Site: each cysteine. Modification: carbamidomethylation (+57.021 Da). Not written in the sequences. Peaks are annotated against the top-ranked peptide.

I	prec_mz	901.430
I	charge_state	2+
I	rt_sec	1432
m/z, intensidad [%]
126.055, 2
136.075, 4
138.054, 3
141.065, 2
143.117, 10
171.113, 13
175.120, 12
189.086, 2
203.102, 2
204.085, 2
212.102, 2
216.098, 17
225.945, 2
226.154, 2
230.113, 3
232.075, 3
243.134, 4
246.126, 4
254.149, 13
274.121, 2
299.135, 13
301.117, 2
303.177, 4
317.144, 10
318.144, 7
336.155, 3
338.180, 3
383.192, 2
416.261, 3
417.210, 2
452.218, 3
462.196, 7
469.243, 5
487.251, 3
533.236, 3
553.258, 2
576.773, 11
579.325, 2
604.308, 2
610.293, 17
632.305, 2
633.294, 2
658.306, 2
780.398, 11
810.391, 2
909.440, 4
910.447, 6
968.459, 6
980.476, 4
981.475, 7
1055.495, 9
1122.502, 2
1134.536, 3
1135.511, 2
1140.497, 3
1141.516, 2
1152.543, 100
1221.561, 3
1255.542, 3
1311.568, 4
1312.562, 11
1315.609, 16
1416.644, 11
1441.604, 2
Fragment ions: 136.075 is immonium Y, 143.117 is a2, 171.113 is b2, 175.120 is y1, 212.102 is internal QT-H2O, 216.098 is internal SQ, 230.113 is internal QT, 232.075 is internal CA, 299.135 is internal SQT-H2O, 303.177 is y2, 317.144 is internal SQT, 416.261 is y3, 469.243 is b5-H2O, 487.251 is b5, 576.773 is y10++, 579.325 is y4, 632.305 is b6-H2O, 658.306 is y11++, 810.391 is y6, 968.459 is y8, 1055.495 is y9, 1134.536 is y10-H2O, 1135.511 is y10-NH3, 1152.543 is y10, 1315.609 is y11, 1416.644 is y12
Matches: {"AVSQTYPSGTCAYIQR": "99%"}
Monoisotopic mass: 1800.8465 Da | Explained intensity: 63% | Bond coverage: 11 of 15 | Protein match: Oxidized low-density lipoprotein receptor 1 (OLR1, P78380) | Residues: 233-248 | Organism: Homo sapiens | Precursor neutral mass: 1800.845 Da

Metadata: Sampled organism(s): Homo sapiens. Experimental condition: material: urine; clinical group: healthy; extract: protein fraction (ultrafiltration retentate, digested); fraction: fraction 3-5; method: LC-MS/MS, Q Exactive. Precursor fragmentation: HCD.